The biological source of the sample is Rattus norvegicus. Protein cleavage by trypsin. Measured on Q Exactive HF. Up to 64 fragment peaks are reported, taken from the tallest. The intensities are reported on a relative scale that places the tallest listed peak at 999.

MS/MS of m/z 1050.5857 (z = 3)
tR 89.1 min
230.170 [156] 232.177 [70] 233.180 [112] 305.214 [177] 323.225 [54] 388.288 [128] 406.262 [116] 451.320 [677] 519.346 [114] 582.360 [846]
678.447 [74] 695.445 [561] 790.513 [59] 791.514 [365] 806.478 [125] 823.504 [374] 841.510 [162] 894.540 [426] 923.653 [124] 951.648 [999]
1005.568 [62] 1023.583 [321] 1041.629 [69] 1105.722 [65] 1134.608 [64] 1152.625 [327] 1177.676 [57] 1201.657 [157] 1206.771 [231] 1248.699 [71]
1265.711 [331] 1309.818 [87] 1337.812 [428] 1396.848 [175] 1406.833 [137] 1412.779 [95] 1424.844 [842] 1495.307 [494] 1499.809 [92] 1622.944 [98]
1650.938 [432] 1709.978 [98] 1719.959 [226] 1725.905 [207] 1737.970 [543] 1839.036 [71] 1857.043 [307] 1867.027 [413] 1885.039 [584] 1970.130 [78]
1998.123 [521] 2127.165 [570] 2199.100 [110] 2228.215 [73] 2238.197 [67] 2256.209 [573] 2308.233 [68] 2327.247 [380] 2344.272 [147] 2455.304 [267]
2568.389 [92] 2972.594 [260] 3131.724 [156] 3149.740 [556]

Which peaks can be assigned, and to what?
451.320 -> y1, 582.360 -> y2, 695.445 -> y3, 823.504 -> y4, 894.540 -> y5, 1023.583 -> y6, 1152.625 -> y7, 1265.711 -> y8, 1412.779 -> y9, 1499.809 -> y10, 1725.905 -> y12, 2199.100 -> y17, 406.262 -> b1, 519.346 -> b2, 951.648 -> b3, 1105.722 -> b5, 1206.771 -> b6, 1337.812 -> b7, 1424.844 -> b8, 1650.938 -> b10, 1737.970 -> b11, 1885.039 -> b12, 1998.123 -> b13, 2127.165 -> b14, 2256.209 -> b15, 2327.247 -> b16, 2455.304 -> b17, 2568.389 -> b18, 806.478 -> y4-NH3, 1005.568 -> y6-H2O, 1134.608 -> y7-H2O, 1406.833 -> b8-H2O, 1719.959 -> b11-H2O, 1867.027 -> b12-H2O, 2238.197 -> b15-H2O, 923.653 -> a3, 1309.818 -> a7, 1396.848 -> a8, 1622.944 -> a10, 1709.978 -> a11, 1857.043 -> a12, 1970.130 -> a13, 2228.215 -> a15, 3149.740 -> prec, 305.214 -> tag ion

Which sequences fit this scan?
* (+304.21)-TLK(+304.21)PGTMSPESFLEEAQIMK(+304.21), probability 0.99

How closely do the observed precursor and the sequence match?
The calculated m/z is 1050.5851, so the error is +0.6 ppm.

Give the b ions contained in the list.
b1, b2, b3, b5, b6, b7, b8, b10, b11, b12, b13, b14, b15, b16, b17 and b18.

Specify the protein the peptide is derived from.
Tyrosine-protein kinase Fyn (Fyn, Q62844), residues 300 to 319.

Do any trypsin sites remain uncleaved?
No missed cleavages.